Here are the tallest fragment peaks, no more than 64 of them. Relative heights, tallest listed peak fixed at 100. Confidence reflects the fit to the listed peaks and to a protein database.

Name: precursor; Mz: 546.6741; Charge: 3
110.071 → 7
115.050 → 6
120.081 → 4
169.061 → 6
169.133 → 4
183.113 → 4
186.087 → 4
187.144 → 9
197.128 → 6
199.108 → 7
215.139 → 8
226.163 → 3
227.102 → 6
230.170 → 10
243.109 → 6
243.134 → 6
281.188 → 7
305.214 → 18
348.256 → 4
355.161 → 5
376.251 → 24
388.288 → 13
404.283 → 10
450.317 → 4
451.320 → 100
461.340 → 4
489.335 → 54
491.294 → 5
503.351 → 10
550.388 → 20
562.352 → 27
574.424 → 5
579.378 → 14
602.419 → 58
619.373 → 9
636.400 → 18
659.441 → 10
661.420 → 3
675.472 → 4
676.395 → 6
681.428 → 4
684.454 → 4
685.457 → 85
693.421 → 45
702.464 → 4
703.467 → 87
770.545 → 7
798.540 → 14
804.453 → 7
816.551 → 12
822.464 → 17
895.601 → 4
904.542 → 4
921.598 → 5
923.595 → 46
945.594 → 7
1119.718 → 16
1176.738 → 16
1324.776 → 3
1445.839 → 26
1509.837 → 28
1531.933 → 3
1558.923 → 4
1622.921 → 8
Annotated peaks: 451.320: y1 | 226.163: y1 2+ | 579.378: y2 | 636.400: y3 | 693.421: y4 | 822.464: y5 | 376.251: b1 | 489.335: b2 | 602.419: b3 | 703.467: b4 | 816.551: b5 | 945.594: b6 | 562.352: y2-NH3 | 619.373: y3-NH3 | 676.395: y4-NH3 | 804.453: y5-H2O | 685.457: b4-H2O | 798.540: b5-H2O | 348.256: a1 | 461.340: a2 | 574.424: a3 | 675.472: a4 | 115.050: GG internal | 186.087: GQ internal | 187.144: LT-CO internal | 197.128: LT-H2O internal | 215.139: LT internal | 243.109: GGQ internal | 243.134: LE internal | 305.214: whole tag
Likeliest peptide: [TMTpro]-ALLTLEGGQK[TMTpro]
Conf.: 0.99
PTMs: a TMTpro tag on the N-terminus and a TMTpro tag on K10 | Error: -0.3 ppm | Cleavages seen: 9 of 9 | Protein's organism: Rattus norvegicus

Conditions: The sample was obtained from Rattus norvegicus. Sample conditions: material: hippocampus; time: young adult (8 weeks old at start); tmt mix: ethanol gavage and water gavage rats; fraction: 13. Digestion enzyme: trypsin. The mass spectrometer used for acquisition was Q Exactive HF.